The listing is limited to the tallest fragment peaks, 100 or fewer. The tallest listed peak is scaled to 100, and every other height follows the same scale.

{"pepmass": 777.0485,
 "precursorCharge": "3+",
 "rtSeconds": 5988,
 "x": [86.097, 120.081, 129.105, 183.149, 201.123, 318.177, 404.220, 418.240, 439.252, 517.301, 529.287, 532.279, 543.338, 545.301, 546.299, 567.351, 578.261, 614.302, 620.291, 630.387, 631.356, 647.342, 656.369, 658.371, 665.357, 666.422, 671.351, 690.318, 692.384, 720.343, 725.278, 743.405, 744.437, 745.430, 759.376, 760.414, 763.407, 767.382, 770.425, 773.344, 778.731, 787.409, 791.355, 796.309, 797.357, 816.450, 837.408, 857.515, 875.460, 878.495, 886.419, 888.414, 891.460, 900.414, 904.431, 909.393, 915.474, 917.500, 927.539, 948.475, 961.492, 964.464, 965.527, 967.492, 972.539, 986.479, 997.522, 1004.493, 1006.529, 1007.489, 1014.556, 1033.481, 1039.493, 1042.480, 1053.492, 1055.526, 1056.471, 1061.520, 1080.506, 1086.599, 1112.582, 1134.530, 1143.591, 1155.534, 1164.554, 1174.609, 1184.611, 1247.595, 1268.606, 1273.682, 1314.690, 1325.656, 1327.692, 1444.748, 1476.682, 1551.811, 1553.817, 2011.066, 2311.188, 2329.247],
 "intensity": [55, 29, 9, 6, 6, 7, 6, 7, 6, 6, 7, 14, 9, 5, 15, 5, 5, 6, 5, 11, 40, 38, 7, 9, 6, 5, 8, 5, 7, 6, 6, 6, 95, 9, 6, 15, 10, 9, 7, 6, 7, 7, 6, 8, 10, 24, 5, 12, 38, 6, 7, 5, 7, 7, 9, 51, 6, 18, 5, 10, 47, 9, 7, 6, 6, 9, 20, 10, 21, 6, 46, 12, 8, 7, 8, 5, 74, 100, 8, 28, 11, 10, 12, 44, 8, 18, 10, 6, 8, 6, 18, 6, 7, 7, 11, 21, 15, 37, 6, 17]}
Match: DIEDHDAIFVLGEDLTQTAAR - high, 99%
PTMs: none | Chemical formula: C100H157N27O37 | Monoisotopic mass: 2328.1234 Da | Error: +0.1 ppm | Observed mass: 2328.124 Da | Order not fixed by the main ion series: D1-E3, D4-D6, D14-L15, T18-A19, A20-R21
Fragment ions:
y4+ 418.24
y5+ 546.30
y6+ 647.34
y8+ 875.46
y9+ 1004.49
y10+ 1061.52
y11+ 1174.61
y12+ 1273.68
y18++ 986.48
b6+ 725.28
b7+ 796.31
b8+ 909.39
b9+ 1056.47
b10+ 1155.53
b10++ 578.26
b11+ 1268.61
b12+ 1325.66
b19++ 1042.48
y7-NH3+ 743.41
b19-H2O++ 1033.48
a2+ 201.12
imm L/I 86.10
imm F 120.08

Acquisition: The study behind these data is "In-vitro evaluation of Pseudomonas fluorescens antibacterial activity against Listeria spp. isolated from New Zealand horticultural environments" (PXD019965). Origin (species): Pseudomonas fluorescens. Sample conditions: material: cells; medium: BHI broth; time: 24 h growth; extract: whole-cell lysate, tryptic digest. The protein sample was treated with trypsin for digestion. These spectra were measured on TripleTOF 6600.